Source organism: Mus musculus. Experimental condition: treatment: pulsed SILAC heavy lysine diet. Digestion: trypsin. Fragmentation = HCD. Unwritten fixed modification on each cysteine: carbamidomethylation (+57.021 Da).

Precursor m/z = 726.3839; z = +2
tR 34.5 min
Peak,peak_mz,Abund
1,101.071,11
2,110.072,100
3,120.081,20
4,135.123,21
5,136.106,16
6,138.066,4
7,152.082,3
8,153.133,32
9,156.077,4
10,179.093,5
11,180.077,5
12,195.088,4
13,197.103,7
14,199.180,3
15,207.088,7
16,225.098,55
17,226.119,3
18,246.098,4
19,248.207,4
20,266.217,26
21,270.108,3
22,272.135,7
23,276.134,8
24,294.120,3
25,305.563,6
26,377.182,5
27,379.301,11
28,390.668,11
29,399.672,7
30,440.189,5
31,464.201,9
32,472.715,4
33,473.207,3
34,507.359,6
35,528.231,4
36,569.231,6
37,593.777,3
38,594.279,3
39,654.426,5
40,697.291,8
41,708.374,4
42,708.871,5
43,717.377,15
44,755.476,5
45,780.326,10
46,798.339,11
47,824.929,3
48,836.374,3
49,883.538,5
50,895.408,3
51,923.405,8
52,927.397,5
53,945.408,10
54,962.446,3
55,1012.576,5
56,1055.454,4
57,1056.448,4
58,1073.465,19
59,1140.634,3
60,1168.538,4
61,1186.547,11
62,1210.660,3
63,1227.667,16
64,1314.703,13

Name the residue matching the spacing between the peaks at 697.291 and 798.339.
Peak-to-peak difference 101.048; matches threonine (T), residue mass 101.048.

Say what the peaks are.
153.133  y1 +K(+6)
266.217  y2 +L
379.301  y3 +L
507.359  y4 +Q
654.426  y5 +F
755.476  y6 +T
883.538  y7 +Q
1012.576  y8 +E
1140.634  y9 +Q
1227.667  y10 +S
1314.703  y11 +S
225.098  b2 +HS
440.189  b4 +SQ
569.231  b5 +E
697.291  b6 +Q
798.339  b7 +T
399.672  b7^2
945.408  b8 +F
473.207  b8^2
1073.465  b9 +Q
1186.547  b10 +L
593.777  b10^2
135.123  y1-H2O
136.106  y1-NH3
248.207  y2-H2O
207.088  b2-H2O
294.120  b3-H2O
780.326  b7-H2O
390.668  b7-H2O^2
927.397  b8-H2O
464.201  b8-H2O^2
1055.454  b9-H2O
528.231  b9-H2O^2
1168.538  b10-H2O
197.103  a2
717.377  precursor-H2O^2
276.134  internal FQ
377.182  internal QTF
101.071  immonium Q
110.072  immonium H
120.081  immonium F
594.279  b10^2 M+1
1056.448  b9-H2O M+1

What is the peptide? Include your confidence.
1. HSSQEQTFQLLK(+6): almost certain

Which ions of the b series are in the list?
b2, b4, b5, b6, b7, b8, b9 and b10.

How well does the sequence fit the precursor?
The deviation from the calculated m/z of 726.3829 is +1.4 ppm.

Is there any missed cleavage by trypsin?
None were missed.

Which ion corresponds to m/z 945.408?
Assignment for m/z 945.408: b8, i.e. the first 8 residues (HSSQEQTF), charge 1+.